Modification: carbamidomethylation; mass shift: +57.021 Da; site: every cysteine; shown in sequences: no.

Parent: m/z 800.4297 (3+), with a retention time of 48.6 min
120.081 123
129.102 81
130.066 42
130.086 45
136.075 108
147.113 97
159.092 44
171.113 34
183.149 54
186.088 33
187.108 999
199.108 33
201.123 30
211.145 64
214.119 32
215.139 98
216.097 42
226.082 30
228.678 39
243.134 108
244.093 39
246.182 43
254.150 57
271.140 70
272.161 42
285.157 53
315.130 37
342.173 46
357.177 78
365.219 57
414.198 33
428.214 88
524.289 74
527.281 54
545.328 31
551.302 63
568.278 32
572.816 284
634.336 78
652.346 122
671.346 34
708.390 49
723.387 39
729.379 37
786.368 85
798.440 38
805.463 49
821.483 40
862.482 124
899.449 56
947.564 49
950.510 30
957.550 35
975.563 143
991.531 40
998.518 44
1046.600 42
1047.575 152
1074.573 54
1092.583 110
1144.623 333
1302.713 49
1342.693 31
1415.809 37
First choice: IENAVLSALENTPPELYADIVK
Match probability: 0.99
Calculated mass: 2398.2632 Da
Mass error: +1.7 ppm
Matched intensity: 41%
Measured neutral mass: 2398.267 Da
Order not shown by the fragments: I1-E2, L6-A8, L9-T12, A18-I20
Labelled peaks:
| m/z | ion |
|---|---|
| 1144.623 | y10 |
| 572.816 | y10++ |
| 1047.575 | y9 |
| 243.134 | b2 |
| 136.075 | Imm-Y |
| 215.139 | a2 |
| 147.113 | y1 |
| 428.214 | b4 |
| 129.102 | y1-H2O |
| 357.177 | b3 |
| 524.289 | y9++ |
| 254.150 | int(LSA-H2O) |
| 527.281 | b5 |
| 285.157 | int(NAV) |
| 708.390 | y6 |
| 130.086 | y1-NH3 |
| 246.182 | y2 |
| 272.161 | int(LSA) |
| 821.483 | y7 |
| 798.440 | b8 |
| 315.130 | int(ENA) |
| 671.346 | y12-H2O++ |
| 414.198 | int(ENAV) |
| 545.328 | y5 |
| 1342.693 | y12-NH3 |
| 950.510 | y8 |

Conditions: Digestion enzyme: trypsin. Acquisition details: instrument Q Exactive HF, fragmentation HCD.